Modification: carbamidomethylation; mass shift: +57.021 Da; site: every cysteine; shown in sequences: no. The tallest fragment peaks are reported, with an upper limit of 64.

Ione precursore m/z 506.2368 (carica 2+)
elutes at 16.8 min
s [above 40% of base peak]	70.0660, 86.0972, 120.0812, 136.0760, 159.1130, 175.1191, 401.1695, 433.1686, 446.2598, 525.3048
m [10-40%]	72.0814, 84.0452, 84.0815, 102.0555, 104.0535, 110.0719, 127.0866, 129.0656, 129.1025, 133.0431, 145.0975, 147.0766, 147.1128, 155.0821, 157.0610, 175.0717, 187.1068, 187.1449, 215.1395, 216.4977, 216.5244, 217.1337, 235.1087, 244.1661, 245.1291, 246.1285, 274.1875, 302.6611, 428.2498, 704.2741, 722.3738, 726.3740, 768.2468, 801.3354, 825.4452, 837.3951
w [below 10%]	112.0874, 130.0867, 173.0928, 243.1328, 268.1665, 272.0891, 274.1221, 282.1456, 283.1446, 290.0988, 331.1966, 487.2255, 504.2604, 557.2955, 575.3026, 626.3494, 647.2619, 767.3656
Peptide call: SSDFEPTTK
Match confidence: very strong
Mods: none
Calculated monoisotopic mass: 1010.4557 Da
Species: Echinococcus multilocularis
Observed mass: 1010.459 Da
Residues whose order the peaks leave open: P6-T8
Assigned peaks:
imm. P 70.0660
imm. F 120.0812
y4 446.2598
a2 147.0766
y1-H2O 129.1025
imm. E 102.0555
y4-H2O 428.2498
imm. K-NH3 84.0815
b2 175.0717
imm. E-H2O 84.0452
y1 147.1128
b2-H2O 157.0610
y6 722.3738
y7 837.3951
y3-H2O 331.1966
y1-NH3 130.0867
y5-H2O 557.2955
b3-H2O 272.0891
y5 575.3026
b3 290.0988

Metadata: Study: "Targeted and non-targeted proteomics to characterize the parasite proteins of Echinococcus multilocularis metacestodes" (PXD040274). Taxonomy: Echinococcus multilocularis. Experimental condition: material: metacestode vesicle tissue; method: nanoLC C18, Q Exactive, data-dependent label-free. Enzymatic digestion was performed using trypsin. The spectra were recorded with HCD fragmentation.